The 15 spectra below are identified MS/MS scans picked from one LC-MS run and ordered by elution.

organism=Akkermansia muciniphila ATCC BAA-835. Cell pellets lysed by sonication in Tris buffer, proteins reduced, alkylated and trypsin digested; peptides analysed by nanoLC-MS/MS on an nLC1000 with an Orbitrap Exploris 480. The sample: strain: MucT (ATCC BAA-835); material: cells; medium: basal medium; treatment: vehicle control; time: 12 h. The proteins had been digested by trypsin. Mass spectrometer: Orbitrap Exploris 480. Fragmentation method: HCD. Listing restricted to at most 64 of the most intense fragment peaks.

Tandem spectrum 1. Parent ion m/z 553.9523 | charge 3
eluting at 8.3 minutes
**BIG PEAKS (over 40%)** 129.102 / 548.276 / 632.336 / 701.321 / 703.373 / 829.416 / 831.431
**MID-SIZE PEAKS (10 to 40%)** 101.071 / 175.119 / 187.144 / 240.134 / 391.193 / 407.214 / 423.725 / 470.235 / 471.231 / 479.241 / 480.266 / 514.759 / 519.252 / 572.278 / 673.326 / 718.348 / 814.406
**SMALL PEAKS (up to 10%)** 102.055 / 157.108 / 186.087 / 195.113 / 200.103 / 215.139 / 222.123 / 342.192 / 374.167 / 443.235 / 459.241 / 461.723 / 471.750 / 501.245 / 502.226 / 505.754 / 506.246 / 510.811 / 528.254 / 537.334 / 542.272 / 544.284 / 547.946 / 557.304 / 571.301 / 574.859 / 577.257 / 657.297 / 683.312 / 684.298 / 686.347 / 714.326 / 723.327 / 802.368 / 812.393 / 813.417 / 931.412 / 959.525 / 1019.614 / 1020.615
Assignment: RNAETEKQALQSER 99%
PTMs: none; Monoisotopic mass: 1658.8336 Da; Organism: Akkermansia muciniphila
Ions assigned:
ion	m/z
y6	703.373
b6	701.321
y7	831.431
y5	632.336
parent-NH3^3+	548.276
b7	829.416
y4	519.252
b8-H2O^2+	470.235
b8^2+	479.241
b4	471.231
y3	391.193
b5	572.278
a6	673.326
Imm-Q	101.071
y7-NH3	814.406
b9^2+	514.759
y1	175.119
y7-H2O^2+	407.214
y8^2+	480.266
Imm-E	102.055
parent-H2O^3+	547.946
y4-NH3	502.226
int(NA)	186.087
y8	959.525
b9-NH3^2+	506.246
y4-H2O	501.245
b6-NH3	684.298
b6-H2O	683.312
a5	544.284
b7-NH3	812.393
y7-H2O	813.417
b9-H2O^2+	505.754
b3	342.192
b10^2+	571.301
y1-H2O	157.108
a4	443.235
y8-NH3^2+	471.750
int(QA)	200.103
y6-NH3	686.347
y3-NH3	374.167

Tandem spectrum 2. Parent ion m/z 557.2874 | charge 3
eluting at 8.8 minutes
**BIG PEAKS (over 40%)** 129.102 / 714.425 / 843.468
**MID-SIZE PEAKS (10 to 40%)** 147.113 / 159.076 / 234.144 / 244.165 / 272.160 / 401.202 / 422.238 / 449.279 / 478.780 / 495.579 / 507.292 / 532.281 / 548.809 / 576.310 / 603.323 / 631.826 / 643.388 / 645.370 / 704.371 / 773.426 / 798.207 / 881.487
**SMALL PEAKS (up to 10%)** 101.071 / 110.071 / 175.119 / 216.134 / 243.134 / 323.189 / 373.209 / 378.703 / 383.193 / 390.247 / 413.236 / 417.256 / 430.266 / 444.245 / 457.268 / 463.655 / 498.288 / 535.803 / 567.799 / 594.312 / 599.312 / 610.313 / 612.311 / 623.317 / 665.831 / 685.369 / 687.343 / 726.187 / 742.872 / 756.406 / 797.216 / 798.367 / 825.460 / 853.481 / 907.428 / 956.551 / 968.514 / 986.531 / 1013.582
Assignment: GKHQSEMVQLDKNR 90%
PTMs: none; Monoisotopic mass: 1668.8366 Da; Organism: Akkermansia muciniphila
Ions assigned:
ion	m/z
y12^3+	495.579
y6	773.426
y5	645.370
y4	532.281
Imm-H	110.071
y3	417.256
Imm-Q	101.071
y12^2+	742.872
y6-NH3	756.406
y10^2+	610.313
y11-NH3^2+	665.831
b7	798.367
b3	323.189
y1	175.119
y6-NH3^2+	378.703
Probable co-eluting peptide: TGIEAGRPVSK, charge 2, m/z 557.82; its peaks: y1 147.113, b2 159.076, y2 234.144, b3 272.160, b4 401.202, y4 430.266, y6 643.388, b7 685.369, y7 714.425, y8 843.468, b9 881.487, y9 956.551, b10 968.514, y10 1013.582

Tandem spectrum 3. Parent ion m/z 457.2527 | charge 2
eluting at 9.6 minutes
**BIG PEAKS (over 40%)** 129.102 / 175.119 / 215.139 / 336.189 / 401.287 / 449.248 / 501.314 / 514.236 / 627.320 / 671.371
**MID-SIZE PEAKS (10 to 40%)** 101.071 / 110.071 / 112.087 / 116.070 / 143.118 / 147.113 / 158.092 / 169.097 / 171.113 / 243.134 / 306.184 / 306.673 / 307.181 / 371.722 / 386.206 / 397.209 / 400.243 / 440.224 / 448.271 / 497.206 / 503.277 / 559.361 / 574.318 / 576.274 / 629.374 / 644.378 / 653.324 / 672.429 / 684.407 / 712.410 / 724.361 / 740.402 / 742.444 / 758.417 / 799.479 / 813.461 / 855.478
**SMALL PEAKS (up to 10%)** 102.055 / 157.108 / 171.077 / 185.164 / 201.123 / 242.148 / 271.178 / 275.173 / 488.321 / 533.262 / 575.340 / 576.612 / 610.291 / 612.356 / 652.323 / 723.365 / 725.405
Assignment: IEPAVEQK 99%
PTMs: none; Monoisotopic mass: 912.4916 Da; Organism: Akkermansia muciniphila
Ions assigned:
ion	m/z
y6	671.371
a2	215.139
y1-H2O	129.102
y6^2+	336.189
b2	243.134
y5	574.318
Imm-Q	101.071
y4	503.277
y1	147.113
y3-H2O	386.206
y2	275.173
Imm-E	102.055

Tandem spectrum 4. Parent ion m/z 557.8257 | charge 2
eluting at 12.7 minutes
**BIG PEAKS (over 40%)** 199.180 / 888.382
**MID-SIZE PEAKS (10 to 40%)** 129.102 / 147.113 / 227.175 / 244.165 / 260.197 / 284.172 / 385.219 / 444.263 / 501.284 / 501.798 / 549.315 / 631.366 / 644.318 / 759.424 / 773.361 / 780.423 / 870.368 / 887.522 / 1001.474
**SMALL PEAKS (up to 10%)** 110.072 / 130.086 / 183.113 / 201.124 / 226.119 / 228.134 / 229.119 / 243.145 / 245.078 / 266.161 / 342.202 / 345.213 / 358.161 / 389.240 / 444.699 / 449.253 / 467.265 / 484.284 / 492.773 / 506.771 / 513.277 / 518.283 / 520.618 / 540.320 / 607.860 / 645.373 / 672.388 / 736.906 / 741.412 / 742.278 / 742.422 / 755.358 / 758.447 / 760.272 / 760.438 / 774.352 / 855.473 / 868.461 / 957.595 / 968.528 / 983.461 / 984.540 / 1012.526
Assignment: INKQIEELK 99%
PTMs: none; Monoisotopic mass: 1113.6394 Da; Organism: Akkermansia muciniphila
Ions assigned:
ion	m/z
y1-H2O	129.102
y8^2+	501.284
y7	887.522
y6	759.424
y1	147.113
y5	631.366
y7^2+	444.263
y2	260.197
parent-NH3^2+	549.315
y8-NH3^2+	492.773
y1-NH3	130.086
y6-H2O	741.412
y4	518.283
b2	228.134
b4	484.284
y8-NH3	984.540
y3	389.240
b4-NH3	467.265
Probable co-eluting peptide: ILDEMQTHK, charge 2, m/z 557.78; its peaks: b2 227.175, y2 284.172, b3 342.202, y3 385.219, y4 513.277, y5 644.318, y6 773.361, y7 888.382, y8 1001.474

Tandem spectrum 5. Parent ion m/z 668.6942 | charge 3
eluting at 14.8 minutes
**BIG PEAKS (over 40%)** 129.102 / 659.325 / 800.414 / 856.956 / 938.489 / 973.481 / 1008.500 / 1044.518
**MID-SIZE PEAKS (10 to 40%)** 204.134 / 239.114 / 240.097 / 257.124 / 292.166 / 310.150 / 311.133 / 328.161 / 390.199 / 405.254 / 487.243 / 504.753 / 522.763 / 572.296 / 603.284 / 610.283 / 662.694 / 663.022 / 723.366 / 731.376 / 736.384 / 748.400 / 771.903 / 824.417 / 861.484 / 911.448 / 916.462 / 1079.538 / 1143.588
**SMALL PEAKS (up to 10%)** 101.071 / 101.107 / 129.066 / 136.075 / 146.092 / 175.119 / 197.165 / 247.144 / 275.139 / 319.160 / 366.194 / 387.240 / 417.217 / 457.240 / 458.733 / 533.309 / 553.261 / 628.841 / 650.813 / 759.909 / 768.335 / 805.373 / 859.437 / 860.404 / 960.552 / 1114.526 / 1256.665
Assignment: KYLGASQLVAGGGAKGEQGGR 99%
PTMs: none; Monoisotopic mass: 2003.0548 Da; Organism: Akkermansia muciniphila
Ions assigned:
ion	m/z
y19^2+	856.956
y18^2+	800.414
y12	1044.518
y20^2+	938.489
y11	973.481
y6	603.284
parent-NH3^3+	663.022
y13	1143.588
y12^2+	522.763
b8	861.484
y16^2+	736.384
b7	748.400
y11^2+	487.243
y7	731.376
y13^2+	572.296
y17^2+	771.903
y10	916.462
b2	292.166
b3	405.254
parent-H2O^3+	662.694
Imm-Y	136.075
y14^2+	628.841
b9	960.552
y14	1256.665
y9	859.437
a1	101.107
b3-H2O	387.240
Imm-Q	101.071
y4	417.217
b5	533.309
y7^2+	366.194
int(GA)	129.066
y10^2+	458.733
y1	175.119
b2-NH3	275.139
Probable co-eluting peptide: QQAPSTIGYADGK, charge 2, m/z 668.33; its peaks: y2 204.134, b2 257.124, y3 319.160, b3 328.161, y4 390.199, y5 553.261, y6 610.283, y7 723.366, y8 824.417, y9 911.448, y10 1008.500, y11 1079.538

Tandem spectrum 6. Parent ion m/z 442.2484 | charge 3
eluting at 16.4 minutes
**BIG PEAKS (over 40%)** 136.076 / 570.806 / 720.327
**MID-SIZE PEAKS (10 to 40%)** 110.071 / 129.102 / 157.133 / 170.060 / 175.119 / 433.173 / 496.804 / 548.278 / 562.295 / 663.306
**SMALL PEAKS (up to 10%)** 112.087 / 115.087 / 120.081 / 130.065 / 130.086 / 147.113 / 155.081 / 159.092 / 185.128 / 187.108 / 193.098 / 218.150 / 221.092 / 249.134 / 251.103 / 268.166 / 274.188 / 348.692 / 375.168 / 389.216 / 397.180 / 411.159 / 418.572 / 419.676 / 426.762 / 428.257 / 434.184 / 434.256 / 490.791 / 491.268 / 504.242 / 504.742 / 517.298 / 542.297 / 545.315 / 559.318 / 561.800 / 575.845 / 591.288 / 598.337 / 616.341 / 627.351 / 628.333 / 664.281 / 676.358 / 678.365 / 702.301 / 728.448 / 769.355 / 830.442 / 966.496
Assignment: ALGCGAHLSALRR 99%
PTMs: none; Monoisotopic mass: 1323.7194 Da; Organism: Akkermansia muciniphila
Ions assigned:
ion	m/z
y11^2+	570.806
a2	157.133
y11-NH3^2+	562.295
y1	175.119
Imm-H	110.071
y10^2+	542.297
y12^2+	627.351
b2	185.128
y9^2+	490.791
y11-H2O^2+	561.800
y7^2+	426.762
Imm-R-NH3	112.087

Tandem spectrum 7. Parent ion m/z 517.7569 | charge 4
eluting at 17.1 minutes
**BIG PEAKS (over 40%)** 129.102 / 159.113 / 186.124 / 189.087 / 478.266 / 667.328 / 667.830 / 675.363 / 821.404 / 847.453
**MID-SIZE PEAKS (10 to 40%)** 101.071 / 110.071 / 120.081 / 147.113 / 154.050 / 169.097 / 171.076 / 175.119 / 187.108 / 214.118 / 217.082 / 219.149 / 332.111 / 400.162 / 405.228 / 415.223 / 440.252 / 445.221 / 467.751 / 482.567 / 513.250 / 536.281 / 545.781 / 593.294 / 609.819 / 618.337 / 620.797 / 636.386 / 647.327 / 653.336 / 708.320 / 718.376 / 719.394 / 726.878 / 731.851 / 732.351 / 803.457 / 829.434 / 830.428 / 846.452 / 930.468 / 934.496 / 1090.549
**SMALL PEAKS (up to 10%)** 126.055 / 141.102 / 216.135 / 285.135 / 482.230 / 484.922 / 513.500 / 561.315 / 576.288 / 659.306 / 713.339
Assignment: QASDKLGQGGAAEHAAQAVCR 90%
PTMs: none; Monoisotopic mass: 2066.9916 Da; Organism: Akkermansia muciniphila
Ions assigned:
ion	m/z
Imm-H	110.071
y7	718.376
y1	175.119
a1	101.071
y6	647.327
y13^2+	620.797
parent-H2O^4+	513.250
y15^2+	713.339
parent-NH3^4+	513.500
y5	576.288
Probable co-eluting peptide: SEDFHMKGGGVMVR, charge 3, m/z 517.25; its peaks: b2 217.082, b3 332.111, y3 405.228, y5 561.315, y6 618.337, y7 675.363, y8 803.457, y9 934.496

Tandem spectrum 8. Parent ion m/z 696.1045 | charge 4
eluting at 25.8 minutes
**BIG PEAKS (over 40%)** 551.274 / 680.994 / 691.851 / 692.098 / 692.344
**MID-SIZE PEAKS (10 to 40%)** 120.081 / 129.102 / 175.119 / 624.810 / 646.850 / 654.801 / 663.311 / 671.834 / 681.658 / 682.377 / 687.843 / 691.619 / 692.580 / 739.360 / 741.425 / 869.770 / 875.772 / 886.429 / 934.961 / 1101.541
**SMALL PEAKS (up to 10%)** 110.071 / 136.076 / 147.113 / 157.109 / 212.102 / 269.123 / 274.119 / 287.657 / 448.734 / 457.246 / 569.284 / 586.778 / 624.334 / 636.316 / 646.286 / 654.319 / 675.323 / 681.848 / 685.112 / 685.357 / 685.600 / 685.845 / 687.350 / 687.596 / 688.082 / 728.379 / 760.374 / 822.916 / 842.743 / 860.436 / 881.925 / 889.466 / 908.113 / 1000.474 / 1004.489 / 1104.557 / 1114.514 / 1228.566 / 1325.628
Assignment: RVSLIGDFNGWNRESHPLERNER 90%
PTMs: none; Monoisotopic mass: 2780.3855 Da; Organism: Akkermansia muciniphila
Ions assigned:
ion	m/z
parent-NH3^4+ isotope	692.098
parent-NH3^4+	691.851
parent-NH3^4+ 2nd isotope	692.344
y16^3+	680.994
b7	741.425
b2-NH3^2+	120.081
b22^3+	869.770
y22^3+	875.772
y1	175.119
b12-NH3^2+	671.834
b16^2+	934.961
y10-H2O^2+	624.810
y7^2+	457.246
y9^2+	569.284
y4^2+	287.657
b14^2+	822.916
Imm-H	110.071
y12-NH3^2+	760.374
y7-NH3^2+	448.734
y1-H2O	157.109
b19^2+	1104.557
y14-NH3^2+	881.925
y21^3+	842.743

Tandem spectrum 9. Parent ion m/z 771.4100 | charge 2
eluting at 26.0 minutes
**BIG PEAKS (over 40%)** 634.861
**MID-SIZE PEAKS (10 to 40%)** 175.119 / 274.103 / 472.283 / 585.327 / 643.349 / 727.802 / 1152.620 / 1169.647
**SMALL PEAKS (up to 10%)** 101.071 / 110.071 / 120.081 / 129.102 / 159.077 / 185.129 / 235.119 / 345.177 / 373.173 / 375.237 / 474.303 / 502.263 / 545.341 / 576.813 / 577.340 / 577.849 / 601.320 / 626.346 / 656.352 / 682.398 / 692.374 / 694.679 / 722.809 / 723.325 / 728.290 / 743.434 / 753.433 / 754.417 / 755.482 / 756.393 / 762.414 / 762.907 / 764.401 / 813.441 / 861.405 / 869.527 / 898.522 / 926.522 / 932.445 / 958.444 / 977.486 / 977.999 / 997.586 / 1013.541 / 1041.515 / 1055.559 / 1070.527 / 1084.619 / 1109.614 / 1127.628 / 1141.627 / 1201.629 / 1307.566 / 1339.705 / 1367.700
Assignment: SADVPELMARPSLR 90%
PTMs: none; Monoisotopic mass: 1540.8032 Da; Organism: Akkermansia muciniphila
Ions assigned:
ion	m/z
y11^2+	634.861
y10^2+	585.327
b3	274.103
y10-NH3	1152.620
y4	472.283
y1	175.119
y10	1169.647
y10-NH3^2+	576.813
y12^2+	692.374
b13	1367.700
a4	345.177
b10	1070.527
y3	375.237
a13	1339.705
b4	373.173
y7-NH3	813.441
y11-NH3^2+	626.346
b2	159.077
y6-NH3	682.398
y8-NH3	926.522
y9-NH3	1055.559

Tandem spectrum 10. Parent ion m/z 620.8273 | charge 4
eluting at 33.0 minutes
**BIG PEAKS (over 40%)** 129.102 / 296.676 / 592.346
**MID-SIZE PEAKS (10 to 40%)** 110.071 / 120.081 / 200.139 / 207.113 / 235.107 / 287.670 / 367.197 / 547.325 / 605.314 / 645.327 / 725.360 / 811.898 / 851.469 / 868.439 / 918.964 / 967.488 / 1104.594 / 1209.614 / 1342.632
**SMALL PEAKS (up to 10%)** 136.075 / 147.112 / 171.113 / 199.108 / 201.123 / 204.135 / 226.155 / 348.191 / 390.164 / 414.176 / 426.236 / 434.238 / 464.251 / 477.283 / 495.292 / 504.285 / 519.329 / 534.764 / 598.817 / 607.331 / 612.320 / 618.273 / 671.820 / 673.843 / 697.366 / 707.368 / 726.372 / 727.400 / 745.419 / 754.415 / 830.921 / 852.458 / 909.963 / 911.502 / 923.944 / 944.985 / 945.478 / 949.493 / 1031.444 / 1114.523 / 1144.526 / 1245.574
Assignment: AKSFLPTIFEHPYEIDPKYGK 99%
PTMs: none; Monoisotopic mass: 2479.2787 Da; Organism: Akkermansia muciniphila
Ions assigned:
ion	m/z
y1-H2O	129.102
y5^2+	296.676
y5	592.346
y16^2+	967.488
Imm-H	110.071
int(SF)	235.107
y16^3+	645.327
y3	367.197
int(SF-CO)	207.113
b2	200.139
y10	1209.614
b5	547.325
int(PTIFEH)	725.360
y14^2+	868.439
y10^2+	605.314
y15^2+	918.964
Imm-F	120.081
y13^2+	811.898
y4	495.292
int(PK)	226.155
int(SFL)	348.191
b7	745.419
y6	707.368
int(PYEID)	618.273
b16^2+	944.985
y2	204.135
int(PT-CO)	171.113
a5	519.329
int(PT)	199.108
int(FEH)	414.176
Imm-Y	136.075
y1	147.112
b4	434.238
y11^2+	673.843
y8	949.493
y15-H2O^2+	909.963
b14^2+	830.921
int(PYE)	390.164
y4-H2O	477.283

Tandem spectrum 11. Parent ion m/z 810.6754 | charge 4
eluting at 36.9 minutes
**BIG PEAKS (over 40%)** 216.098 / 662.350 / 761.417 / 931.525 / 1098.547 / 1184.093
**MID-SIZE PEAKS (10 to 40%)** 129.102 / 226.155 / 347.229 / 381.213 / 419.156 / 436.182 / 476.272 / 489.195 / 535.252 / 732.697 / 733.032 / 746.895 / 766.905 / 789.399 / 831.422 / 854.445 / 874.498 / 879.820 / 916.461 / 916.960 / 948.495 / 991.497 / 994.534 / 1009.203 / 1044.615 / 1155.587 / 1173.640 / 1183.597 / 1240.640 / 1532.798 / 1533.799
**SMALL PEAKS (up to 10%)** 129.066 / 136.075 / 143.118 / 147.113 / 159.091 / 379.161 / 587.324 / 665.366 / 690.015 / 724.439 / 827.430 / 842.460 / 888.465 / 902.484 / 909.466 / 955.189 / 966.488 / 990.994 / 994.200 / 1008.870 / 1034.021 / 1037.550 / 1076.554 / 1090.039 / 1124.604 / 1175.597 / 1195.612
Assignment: TNYGVPKPDKNKEHVPFDEIGIVWESIK 99%
PTMs: none; Monoisotopic mass: 3238.6663 Da; Organism: Akkermansia muciniphila
Ions assigned:
ion	m/z
y8	931.525
y6	761.417
y5	662.350
b2	216.098
b19^2+	1098.547
b21^2+ isotope	1184.093
b15^2+	854.445
b21^2+	1183.597
int(PK)	226.155
y26^3+ isotope	1009.203
y1-H2O	129.102
b19^3+ isotope	733.032
y7	874.498
y10	1173.640
y21^2+	1240.640
y13^2+	766.905
b4	436.182
y3	347.229
y4	476.272
b19^3+	732.697
y13 isotope	1533.799
b4-NH3	419.156
int(PFDE)	489.195
y13	1532.798
y9	1044.615
b5	535.252
b21^3+	789.399
y6^2+	381.213
y10^2+	587.324
b18^2+	1034.021
Imm-W	159.091
y26^3+	1008.870
y23^3+	902.484
Imm-Y	136.075
y1	147.113
b3	379.161
y21^3+	827.430

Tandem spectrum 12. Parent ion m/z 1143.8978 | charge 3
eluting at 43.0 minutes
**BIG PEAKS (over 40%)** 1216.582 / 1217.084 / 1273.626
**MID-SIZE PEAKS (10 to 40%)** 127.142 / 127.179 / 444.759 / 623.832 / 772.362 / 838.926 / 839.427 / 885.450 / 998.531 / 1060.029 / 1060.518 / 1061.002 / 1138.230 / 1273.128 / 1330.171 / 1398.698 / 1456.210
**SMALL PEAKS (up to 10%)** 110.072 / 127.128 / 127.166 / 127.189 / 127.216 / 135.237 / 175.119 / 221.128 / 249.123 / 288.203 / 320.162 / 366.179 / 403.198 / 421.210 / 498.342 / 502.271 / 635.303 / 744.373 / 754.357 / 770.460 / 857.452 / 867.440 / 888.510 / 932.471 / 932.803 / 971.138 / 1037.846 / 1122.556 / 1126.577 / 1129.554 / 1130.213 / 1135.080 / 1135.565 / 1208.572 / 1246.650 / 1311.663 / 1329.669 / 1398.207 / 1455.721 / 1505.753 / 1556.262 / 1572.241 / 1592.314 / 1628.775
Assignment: TFATVDHIIPTDNQAEPFADATADAMIRELR 99%
PTMs: none; Monoisotopic mass: 3428.6671 Da; Organism: Akkermansia muciniphila
Ions assigned:
ion	m/z
y22^2+ isotope	1217.084
y22^2+	1216.582
b9	998.531
b8	885.450
y7^2+	444.759
parent-NH3^3+	1138.230
y11^2+	623.832
y23^2+	1273.128
b7	772.362
y15^2+ isotope	839.427
y15^2+	838.926
y19^2+	1060.029
y2	288.203
b2	249.123
y7	888.510
y24^2+	1329.669
a8	857.452
y1	175.119
a7	744.373
b3	320.162
y11	1246.650
b4-H2O	403.198
a2	221.128
y25^2+	1398.207
b4	421.210
y8^2+	502.271
b7-H2O	754.357
b6	635.303
y26^2+	1455.721
int(DHI)	366.179
b8-H2O	867.440
b12	1311.663
Imm-H	110.072

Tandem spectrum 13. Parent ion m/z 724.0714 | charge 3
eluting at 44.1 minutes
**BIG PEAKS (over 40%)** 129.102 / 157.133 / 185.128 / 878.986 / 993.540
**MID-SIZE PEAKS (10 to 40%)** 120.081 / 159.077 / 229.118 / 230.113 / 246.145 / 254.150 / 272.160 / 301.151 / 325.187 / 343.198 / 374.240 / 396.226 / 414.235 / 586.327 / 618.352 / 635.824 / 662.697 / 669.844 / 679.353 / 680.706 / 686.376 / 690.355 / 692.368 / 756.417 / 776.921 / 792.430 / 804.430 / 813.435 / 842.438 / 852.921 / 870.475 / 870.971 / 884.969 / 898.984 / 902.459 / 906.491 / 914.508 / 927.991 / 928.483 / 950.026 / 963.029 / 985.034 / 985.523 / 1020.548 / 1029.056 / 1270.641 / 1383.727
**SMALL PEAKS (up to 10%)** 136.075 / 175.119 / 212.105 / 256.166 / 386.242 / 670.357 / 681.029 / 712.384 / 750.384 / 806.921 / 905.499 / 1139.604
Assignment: LASAAPADKLRETLDMLKNI 90%
PTMs: none; Monoisotopic mass: 2169.1827 Da; Organism: Akkermansia muciniphila
Ions assigned:
ion	m/z
y15^2+	878.986
y18^2+	993.540
a2	157.133
b2	185.128
y15-NH3^2+ isotope	870.971
y16^2+	914.508
y19^2+	1029.056
y15-NH3^2+	870.475
y3	374.240
b4-H2O	325.187
y17^2+	950.026
y18^3+	662.697
y18-NH3^2+	985.034
y2	246.145
y19-NH3^2+	1020.548
b5	414.235
b3	272.160
b18^2+	963.029
y19^3+	686.376
int(ASAA)	301.151
int(ASA)	230.113
b16^2+	842.438
b4	343.198
y2-NH3	229.118
b17^2+	898.984
int(AS)	159.077
b15^2+	776.921
b5-H2O	396.226
b3-H2O	254.150
a5	386.242
int(ASA-H2O)	212.105
y16-H2O^2+	905.499

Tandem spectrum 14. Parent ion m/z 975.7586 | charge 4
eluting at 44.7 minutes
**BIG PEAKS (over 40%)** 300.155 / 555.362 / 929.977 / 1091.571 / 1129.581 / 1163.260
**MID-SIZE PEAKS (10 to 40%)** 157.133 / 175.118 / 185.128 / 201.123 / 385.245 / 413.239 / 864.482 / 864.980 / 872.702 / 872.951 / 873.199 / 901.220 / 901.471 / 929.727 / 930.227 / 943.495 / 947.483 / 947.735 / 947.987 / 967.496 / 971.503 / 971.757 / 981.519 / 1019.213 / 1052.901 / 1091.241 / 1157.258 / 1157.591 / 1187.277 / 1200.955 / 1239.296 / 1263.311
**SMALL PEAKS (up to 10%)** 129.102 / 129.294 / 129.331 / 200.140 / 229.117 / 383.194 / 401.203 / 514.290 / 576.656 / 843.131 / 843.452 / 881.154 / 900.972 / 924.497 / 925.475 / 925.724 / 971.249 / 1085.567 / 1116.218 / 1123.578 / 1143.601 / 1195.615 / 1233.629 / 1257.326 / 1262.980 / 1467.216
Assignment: IADITDDTLNGMIKQEWLDSFRERALTPDAPVLR 90%
PTMs: none; Monoisotopic mass: 3898.9887 Da; Organism: Akkermansia muciniphila
Ions assigned:
ion	m/z
y30^3+	1163.260
b3	300.155
y28^3+ isotope	1091.571
y29^3+	1129.581
y5	555.362
y32^4+ isotope	929.977
a4	385.245
y32^4+ 2nd isotope	930.227
y32^3+	1239.296
y27^3+	1052.901
y33^4+ isotope	947.735
y33^3+ isotope	1263.311
y25^3+	981.519
y33^4+ 2nd isotope	947.987
parent-NH3^4+	971.503
y24^3+	943.495
y28^3+	1091.241
parent-NH3^4+ isotope	971.757
b2	185.128
int(DI-CO)	201.123
a2	157.133
y15^2+ isotope	864.980
y26^3+	1019.213
y31^4+ isotope	901.220
y31^3+	1200.955
y31^4+ 2nd isotope	901.471
y33^4+	947.483
y15^2+	864.482
y32^4+	929.727
b4	413.239
y1	175.118
y33^3+	1262.980
y15^3+	576.656
int(DAPV)	383.194
int(ADIT)	401.203
y31^4+	900.972
parent-H2O^4+	971.249
int(DI)	229.117
y21^3+	843.131
b5	514.290
y23^3+	924.497

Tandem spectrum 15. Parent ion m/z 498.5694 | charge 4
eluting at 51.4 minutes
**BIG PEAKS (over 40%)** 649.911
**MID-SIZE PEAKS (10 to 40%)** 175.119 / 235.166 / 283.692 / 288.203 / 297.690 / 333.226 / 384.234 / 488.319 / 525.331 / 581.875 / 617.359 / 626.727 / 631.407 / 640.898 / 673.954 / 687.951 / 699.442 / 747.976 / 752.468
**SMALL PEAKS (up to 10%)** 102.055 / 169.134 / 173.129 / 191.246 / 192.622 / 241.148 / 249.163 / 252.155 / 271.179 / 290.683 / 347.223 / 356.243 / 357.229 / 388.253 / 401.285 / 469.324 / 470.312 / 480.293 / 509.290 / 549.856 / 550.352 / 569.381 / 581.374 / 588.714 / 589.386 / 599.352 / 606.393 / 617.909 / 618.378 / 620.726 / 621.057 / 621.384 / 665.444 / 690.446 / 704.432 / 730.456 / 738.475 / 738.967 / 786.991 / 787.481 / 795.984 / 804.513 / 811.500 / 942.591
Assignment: LNRLPVSIRIVLESLLR 99%
PTMs: none; Monoisotopic mass: 1990.2415 Da; Organism: Akkermansia muciniphila
Ions assigned:
ion	m/z
y11^2+	649.911
y16^3+	626.727
y4	488.319
b11^2+	631.407
b12^2+	687.951
y5	617.359
b5^2+	297.690
y12^2+	699.442
b13^2+	752.468
b3	384.234
y13^2+	747.976
y2	288.203
y1	175.119
y11-H2O^2+	640.898
b10^2+	581.875
b9^2+	525.331
Imm-E	102.055
y3	401.285
b14^2+	795.984
y5-H2O	599.352
y10^2+	606.393
y15^3+	588.714
b4^2+	249.163
y13-H2O^2+	738.967
b14-NH3^2+	787.481
y6	730.456
b10^3+	388.253
b4-NH3	480.293
b14-H2O^2+	786.991
y7-H2O	811.500
a3	356.243
b3^2+	192.622
y2-NH3	271.179
y12-H2O^2+	690.446
y9^2+	549.856
y8	942.591
y4-H2O	470.312
y14^2+	804.513
b6^2+	347.223